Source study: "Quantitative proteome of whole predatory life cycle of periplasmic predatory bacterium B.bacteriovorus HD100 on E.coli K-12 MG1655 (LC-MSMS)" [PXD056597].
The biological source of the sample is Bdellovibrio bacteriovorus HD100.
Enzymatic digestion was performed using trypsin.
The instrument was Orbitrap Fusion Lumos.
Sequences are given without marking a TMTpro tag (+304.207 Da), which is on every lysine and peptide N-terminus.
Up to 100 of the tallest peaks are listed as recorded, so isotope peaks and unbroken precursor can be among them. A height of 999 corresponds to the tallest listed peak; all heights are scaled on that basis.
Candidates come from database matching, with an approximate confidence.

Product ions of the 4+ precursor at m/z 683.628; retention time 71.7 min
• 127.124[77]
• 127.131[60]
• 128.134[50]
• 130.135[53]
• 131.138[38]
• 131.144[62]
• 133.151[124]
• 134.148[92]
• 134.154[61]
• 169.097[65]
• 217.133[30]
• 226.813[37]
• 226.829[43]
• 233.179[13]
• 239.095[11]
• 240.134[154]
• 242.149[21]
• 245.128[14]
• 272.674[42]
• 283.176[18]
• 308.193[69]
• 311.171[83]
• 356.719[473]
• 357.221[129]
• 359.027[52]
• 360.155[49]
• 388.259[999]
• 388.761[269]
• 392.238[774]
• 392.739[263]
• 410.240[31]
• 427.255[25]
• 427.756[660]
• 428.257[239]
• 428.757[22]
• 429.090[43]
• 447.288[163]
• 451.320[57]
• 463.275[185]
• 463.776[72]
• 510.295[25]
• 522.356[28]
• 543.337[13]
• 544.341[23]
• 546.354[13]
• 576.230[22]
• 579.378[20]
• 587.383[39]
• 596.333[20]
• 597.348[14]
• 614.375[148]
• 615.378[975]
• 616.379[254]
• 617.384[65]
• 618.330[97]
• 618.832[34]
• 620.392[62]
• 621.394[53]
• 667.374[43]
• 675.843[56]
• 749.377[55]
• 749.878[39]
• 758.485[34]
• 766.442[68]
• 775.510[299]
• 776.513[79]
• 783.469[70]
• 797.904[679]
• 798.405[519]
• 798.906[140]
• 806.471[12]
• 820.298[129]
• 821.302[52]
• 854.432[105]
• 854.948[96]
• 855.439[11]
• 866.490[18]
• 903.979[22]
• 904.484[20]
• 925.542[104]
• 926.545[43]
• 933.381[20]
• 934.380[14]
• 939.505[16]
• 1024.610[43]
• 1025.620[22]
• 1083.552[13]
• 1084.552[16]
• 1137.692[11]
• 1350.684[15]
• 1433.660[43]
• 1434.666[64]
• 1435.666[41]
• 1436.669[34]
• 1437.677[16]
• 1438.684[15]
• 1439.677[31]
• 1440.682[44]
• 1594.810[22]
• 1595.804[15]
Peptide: AAPAPAAAVIPFDTDEDPRAK (almost certain, 99%)
Modifications: only the fixed ones | Elemental formula: C110[13C]14H197N27[15N]4O37 | Theoretical neutral mass: 2730.4838 Da | Cleavages seen: 15 of 20 | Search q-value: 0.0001 | From protein: Chemotaxis protein (Bd0663, Q6MQ24) | Location: 522-542 | Order not fixed by the main ion series: A1-A2, P5-A6, T14-D15, E16-D17, P18-R19
What each peak is: 451.320 y1, 522.356 y2, 775.510 y4, 388.259 y4(2+), 510.295 y6(2+), 618.330 y8(2+), 1350.684 y9, 675.843 y9(2+), 749.377 y10(2+), 1594.810 y11, 797.904 y11(2+), 903.979 y13(2+), 939.505 y14(2+), 447.288 b2, 544.341 b3, 615.378 b4, 783.469 b6, 925.542 b8, 1024.610 b9, 1137.692 b10, 758.485 y4-17, 587.383 a4, 169.097 AP internal, 217.133 PF-28 internal, 240.134 APA internal, 242.149 AAV internal, 245.128 PF internal, 311.171 APAA internal, 360.155 PFD internal, 410.240 PAAAV internal, 576.230 PFDTD internal, 127.124 tag reporter, 127.131 tag reporter, 128.134 tag reporter, 130.135 tag reporter, 131.138 tag reporter, 131.144 tag reporter, 133.151 tag reporter, 134.148 tag reporter, 134.154 tag reporter, 388.761 y4(2+) isotope, 616.379 b4 isotope, 617.384 b4 2nd isotope, 618.832 y8(2+) isotope, 749.878 y10(2+) isotope, 776.513 y4 isotope, 798.405 y11(2+) isotope, 798.906 y11(2+) 2nd isotope, 904.484 y13(2+) isotope, 926.545 b8 isotope, 1025.620 b9 isotope, 1595.804 y11 isotope
Looks chimeric with: YAQVMADVTGEQK [z=3] - 579.378 y2, 667.374 b3, 766.442 b4, 866.490 y5, 1083.552 b7